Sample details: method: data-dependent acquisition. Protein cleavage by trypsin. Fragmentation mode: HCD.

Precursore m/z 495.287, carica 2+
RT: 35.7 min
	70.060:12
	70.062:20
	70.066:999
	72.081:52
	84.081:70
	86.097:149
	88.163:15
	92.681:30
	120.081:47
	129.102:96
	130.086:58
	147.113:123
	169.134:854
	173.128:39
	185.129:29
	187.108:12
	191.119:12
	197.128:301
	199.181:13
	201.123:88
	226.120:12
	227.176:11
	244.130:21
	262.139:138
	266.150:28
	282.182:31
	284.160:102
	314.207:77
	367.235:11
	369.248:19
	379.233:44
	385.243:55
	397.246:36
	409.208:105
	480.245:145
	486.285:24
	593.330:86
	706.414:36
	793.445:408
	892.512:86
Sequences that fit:
1. PVSLIAFDK 99%
Modified residues: none
Intensity explained: 97%
Backbone bonds with an ion: 8 of 8
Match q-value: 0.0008
Precursor neutral mass: 988.559 Da
Termini: one end was not made by the enzyme
Peak annotations: 147.11 [y1], 262.14 [y2], 409.21 [y3], 480.25 [y4], 593.33 [y5], 706.41 [y6], 793.45 [y7], 892.51 [y8], 197.13 [b2], 284.16 [b3], 397.25 [b4], 129.10 [y1-H2O], 130.09 [y1-NH3], 244.13 [y2-H2O], 266.15 [b3-H2O], 379.23 [b4-H2O], 169.13 [a2], 369.25 [a4], 486.29 [prec-H2O++], 173.13 [int. SL-CO], 185.13 [int. IA], 187.11 [int. VS], 199.18 [int. LI-CO], 201.12 [int. SL], 227.18 [int. LI], 314.21 [int. SLI], 385.24 [int. SLIA], 70.07 [imm P], 72.08 [imm V], 84.08 [imm K-NH3], 86.10 [imm L/I], 120.08 [imm F]